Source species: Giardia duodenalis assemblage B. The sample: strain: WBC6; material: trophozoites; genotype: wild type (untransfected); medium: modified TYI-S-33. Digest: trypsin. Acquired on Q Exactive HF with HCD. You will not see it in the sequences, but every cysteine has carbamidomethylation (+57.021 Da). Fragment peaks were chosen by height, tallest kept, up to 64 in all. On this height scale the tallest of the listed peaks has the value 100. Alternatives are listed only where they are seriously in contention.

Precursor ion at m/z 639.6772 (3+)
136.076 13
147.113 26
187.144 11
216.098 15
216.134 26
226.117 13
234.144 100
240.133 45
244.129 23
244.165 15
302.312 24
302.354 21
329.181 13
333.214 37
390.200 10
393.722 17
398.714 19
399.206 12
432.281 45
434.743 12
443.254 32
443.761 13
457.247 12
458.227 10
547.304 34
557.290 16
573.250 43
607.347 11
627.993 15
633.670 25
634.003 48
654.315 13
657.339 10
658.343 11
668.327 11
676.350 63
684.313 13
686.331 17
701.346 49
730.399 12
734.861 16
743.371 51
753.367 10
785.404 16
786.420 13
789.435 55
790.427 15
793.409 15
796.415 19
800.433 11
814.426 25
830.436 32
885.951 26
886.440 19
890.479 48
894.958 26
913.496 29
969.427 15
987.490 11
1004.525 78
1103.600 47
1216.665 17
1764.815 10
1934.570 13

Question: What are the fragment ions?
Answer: 147.113: y1 +K; 234.144: y2 +S; 333.214: y3 +V; 432.281: y4 +V; 547.304: y5 +D; 676.350: y6 +E; 789.435: y7 +L; 890.479: y8 +T; 1004.525: y9 +N; 1103.600: y10 +V; 1216.665: y11 +I; 730.399: y13²⁺ +DK; 830.436: y15²⁺ +AE; 894.958: y16²⁺ +E; 329.181: b3 +KEA; 458.227: b4 +E; 573.250: b5 +D; 701.346: b6 +K; 814.426: b7 +I; 913.496: b8 +V; 457.247: b8²⁺; 743.371: b13²⁺; 885.951: b16²⁺ +VVS; 216.134: y2-H2O; 658.343: y6-H2O; 987.490: y9-NH3; 786.420: y14-NH3²⁺; 886.440: y16-NH3²⁺; 240.133: b2-H2O; 684.313: b6-NH3; 796.415: b7-H2O; 398.714: b7-H2O²⁺; 399.206: b7-NH3²⁺; 734.861: b13-NH3²⁺; 633.670: precursor-H2O³⁺; 634.003: precursor-NH3³⁺; 216.098: int NT; 244.129: int DK

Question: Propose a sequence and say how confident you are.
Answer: KEAEDKIVNTLEDVVSK
Certainty: high
Other possibilities: n/a